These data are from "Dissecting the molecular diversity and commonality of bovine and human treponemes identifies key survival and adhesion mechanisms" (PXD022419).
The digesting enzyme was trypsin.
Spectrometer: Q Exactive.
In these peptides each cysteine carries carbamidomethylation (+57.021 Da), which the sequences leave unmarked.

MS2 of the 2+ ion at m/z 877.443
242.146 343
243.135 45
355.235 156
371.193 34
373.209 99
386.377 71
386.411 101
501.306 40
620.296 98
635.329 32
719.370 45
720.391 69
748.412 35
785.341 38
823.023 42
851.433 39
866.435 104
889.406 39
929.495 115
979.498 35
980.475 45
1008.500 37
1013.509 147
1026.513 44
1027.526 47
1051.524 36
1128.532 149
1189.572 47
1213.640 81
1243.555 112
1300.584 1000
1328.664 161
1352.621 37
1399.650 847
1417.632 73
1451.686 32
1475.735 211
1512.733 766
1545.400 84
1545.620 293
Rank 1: IQIVGDDFFVTNTER (99%)
PTMs: none
Cleavages seen: 9 of 14
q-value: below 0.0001
Neutral mass: 1752.871 Da
Order not fixed by the main ion series: I1-Q2, T11-R15
Fragment annotation:
242.146 343 "b2+"
243.135 45 "n/a"
355.235 156 "b3+"
371.193 34 "n/a"
373.209 99 "n/a"
386.377 71 "n/a"
386.411 101 "n/a"
501.306 40 "n/a"
620.296 98 "y5+"
635.329 32 "n/a"
719.370 45 "y6+"
720.391 69 "n/a"
748.412 35 "n/a"
785.341 38 "n/a"
823.023 42 "n/a"
851.433 39 "n/a"
866.435 104 "y7+"
889.406 39 "n/a"
929.495 115 "n/a"
979.498 35 "n/a"
980.475 45 "n/a"
1008.500 37 "n/a"
1013.509 147 "y8+"
1026.513 44 "n/a"
1027.526 47 "n/a"
1051.524 36 "n/a"
1128.532 149 "y9+"
1189.572 47 "n/a"
1213.640 81 "n/a"
1243.555 112 "y10+"
1300.584 1000 "y11+"
1328.664 161 "n/a"
1352.621 37 "n/a"
1399.650 847 "y12+"
1417.632 73 "n/a"
1451.686 32 "n/a"
1475.735 211 "n/a"
1512.733 766 "y13+"
1545.400 84 "n/a"
1545.620 293 "n/a"